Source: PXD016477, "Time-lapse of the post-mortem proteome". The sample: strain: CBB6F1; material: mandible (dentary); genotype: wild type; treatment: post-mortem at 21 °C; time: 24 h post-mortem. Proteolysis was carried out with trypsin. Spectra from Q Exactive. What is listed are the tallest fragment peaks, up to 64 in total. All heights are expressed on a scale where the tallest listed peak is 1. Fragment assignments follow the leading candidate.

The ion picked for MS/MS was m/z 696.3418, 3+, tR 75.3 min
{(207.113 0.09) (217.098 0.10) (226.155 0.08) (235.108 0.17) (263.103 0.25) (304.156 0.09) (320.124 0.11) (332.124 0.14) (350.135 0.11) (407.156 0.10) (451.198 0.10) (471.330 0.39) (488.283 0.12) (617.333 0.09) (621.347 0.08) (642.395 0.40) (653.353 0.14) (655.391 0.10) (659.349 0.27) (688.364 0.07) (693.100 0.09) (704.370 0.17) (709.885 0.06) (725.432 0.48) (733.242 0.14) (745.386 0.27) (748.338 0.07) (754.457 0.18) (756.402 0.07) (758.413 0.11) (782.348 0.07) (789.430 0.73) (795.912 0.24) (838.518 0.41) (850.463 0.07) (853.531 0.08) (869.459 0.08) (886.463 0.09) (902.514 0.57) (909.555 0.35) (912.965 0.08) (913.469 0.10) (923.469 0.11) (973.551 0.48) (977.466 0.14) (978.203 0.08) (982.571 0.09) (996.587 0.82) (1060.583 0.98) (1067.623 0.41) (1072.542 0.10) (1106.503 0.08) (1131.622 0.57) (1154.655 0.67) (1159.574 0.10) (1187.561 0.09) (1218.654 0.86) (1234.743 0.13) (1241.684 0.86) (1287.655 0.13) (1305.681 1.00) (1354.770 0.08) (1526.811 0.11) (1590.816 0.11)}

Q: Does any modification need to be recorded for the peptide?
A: Modified: yes (oxidation on M14).

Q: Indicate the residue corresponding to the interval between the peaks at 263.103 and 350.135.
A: The separation is 87.032, consistent with serine (S) at residue mass 87.032.

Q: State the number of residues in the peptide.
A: The peptide has 20 residues.

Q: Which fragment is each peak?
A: [(471.33, "y_4+"), (642.40, "y_6+ +GN"), (789.43, "y_7+ +M[Oxidation]"), (902.51, "y_8+ +I"), (973.55, "y_9+ +A"), (1060.58, "y_10+ +S"), (1131.62, "y_11+ +A"), (1218.65, "y_12+ +S"), (1305.68, "y_13+ +S"), (653.35, "y_13++"), (709.89, "y_14++ +L"), (1590.82, "y_16+ +GD"), (795.91, "y_16++"), (912.97, "y_18++ +SF"), (263.10, "b_2+ +FD"), (350.14, "b_3+ +S"), (725.43, "y_7-CH4SO+"), (838.52, "y_8-CH4SO+"), (909.56, "y_9-CH4SO+"), (996.59, "y_10-CH4SO+"), (1067.62, "y_11-CH4SO+"), (1154.66, "y_12-CH4SO+"), (1241.68, "y_13-CH4SO+"), (621.35, "y_13-CH4SO++"), (1354.77, "y_14-CH4SO+"), (1526.81, "y_16-CH4SO+"), (332.12, "b_3-H2O+"), (235.11, "a_2+"), (226.16, "internal PK"), (320.12, "internal FGD"), (407.16, "internal DSFG"), (913.47, "y_18++ iso1")]

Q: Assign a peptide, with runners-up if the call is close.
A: FDSFGDLSSASAIM[Oxidation]GNPKVK
Reliability: very high
Could also be: nothing close

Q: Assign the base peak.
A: The ion y_13+ accounts for m/z 1305.681: the last 13 residues (SSASAIMGNPKVK), charge 1+.